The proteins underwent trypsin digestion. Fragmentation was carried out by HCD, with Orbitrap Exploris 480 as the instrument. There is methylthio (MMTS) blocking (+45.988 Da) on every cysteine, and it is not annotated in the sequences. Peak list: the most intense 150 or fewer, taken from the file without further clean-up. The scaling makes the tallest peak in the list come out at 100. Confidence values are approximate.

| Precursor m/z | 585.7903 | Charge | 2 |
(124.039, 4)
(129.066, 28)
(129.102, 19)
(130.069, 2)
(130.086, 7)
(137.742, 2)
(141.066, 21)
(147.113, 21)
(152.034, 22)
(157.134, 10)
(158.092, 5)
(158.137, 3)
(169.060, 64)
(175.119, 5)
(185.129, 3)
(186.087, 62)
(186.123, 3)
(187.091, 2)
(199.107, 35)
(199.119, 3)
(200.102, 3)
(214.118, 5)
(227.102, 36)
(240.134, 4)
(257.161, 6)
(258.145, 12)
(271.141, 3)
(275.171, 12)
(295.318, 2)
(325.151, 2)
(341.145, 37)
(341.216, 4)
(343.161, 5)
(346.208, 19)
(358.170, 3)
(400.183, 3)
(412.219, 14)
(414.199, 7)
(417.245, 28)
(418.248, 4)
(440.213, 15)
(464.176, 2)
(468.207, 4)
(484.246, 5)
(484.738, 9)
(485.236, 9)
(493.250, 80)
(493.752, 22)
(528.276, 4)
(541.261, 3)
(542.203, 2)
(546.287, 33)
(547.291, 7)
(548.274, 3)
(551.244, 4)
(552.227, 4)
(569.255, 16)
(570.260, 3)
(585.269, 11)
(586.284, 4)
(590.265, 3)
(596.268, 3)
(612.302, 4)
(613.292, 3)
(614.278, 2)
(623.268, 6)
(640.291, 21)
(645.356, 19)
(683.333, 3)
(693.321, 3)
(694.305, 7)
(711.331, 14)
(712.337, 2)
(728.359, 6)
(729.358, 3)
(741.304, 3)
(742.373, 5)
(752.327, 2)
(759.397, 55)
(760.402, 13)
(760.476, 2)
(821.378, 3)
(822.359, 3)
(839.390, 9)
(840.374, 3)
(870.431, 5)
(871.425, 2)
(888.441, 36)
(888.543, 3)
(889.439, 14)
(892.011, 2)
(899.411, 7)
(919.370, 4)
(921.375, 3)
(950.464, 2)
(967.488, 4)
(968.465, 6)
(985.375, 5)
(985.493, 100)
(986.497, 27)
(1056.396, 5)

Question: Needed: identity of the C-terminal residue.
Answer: Residue: lysine (K).

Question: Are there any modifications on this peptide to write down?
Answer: No, nothing to report.

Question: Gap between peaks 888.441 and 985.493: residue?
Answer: A gap of 97.052 fits proline (P), residue mass 97.053.

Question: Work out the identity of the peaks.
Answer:
129.102	y1-H2O
130.086	y1-NH3
147.113	y1
158.092	a2
169.060	b2-NH3
186.087	b2
186.123	int NV-CO
187.091	b2 isotope
199.107	int PE-CO
200.102	int AQ
214.118	int NV
227.102	int PE
257.161	y2-H2O
258.145	y2-NH3
271.141	int AAQ
275.171	y2
325.151	int ENV-H2O
341.145	int PEN
343.161	int ENV
346.208	y3
400.183	int EAAQ
414.199	int NVEA
417.245	y4
418.248	y4 isotope
440.213	int PENV
484.246	y9-H2O++
484.738	y9-NH3++
485.236	y9-NH3++ isotope
493.250	y9++
493.752	y9++ isotope
528.276	y5-H2O
546.287	y5
547.291	y5 isotope
548.274	y10-H2O++
569.255	int PENVE
570.260	int PENVE isotope
640.291	int PENVEA
645.356	y6
742.373	y7-NH3
759.397	y7
760.402	y7 isotope
870.431	y8-H2O
888.441	y8
889.439	y8 isotope
967.488	y9-H2O
968.465	y9-NH3
985.493	y9
986.497	y9 isotope

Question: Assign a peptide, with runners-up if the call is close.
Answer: GQPENVEAAQK
P(correct): 0.99
Alternatives: none

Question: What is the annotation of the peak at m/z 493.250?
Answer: The identity of the m/z 493.250 peak is y9++: the last 9 residues (PENVEAAQK), charge 2+.

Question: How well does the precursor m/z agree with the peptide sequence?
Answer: Referenced to the computed m/z of 585.7911, the error is -1.4 ppm.

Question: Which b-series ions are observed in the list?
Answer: b2.

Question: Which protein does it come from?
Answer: Fructose-bisphosphate aldolase (AXG93_4542s1060, A0A176W271), residues 351 to 361.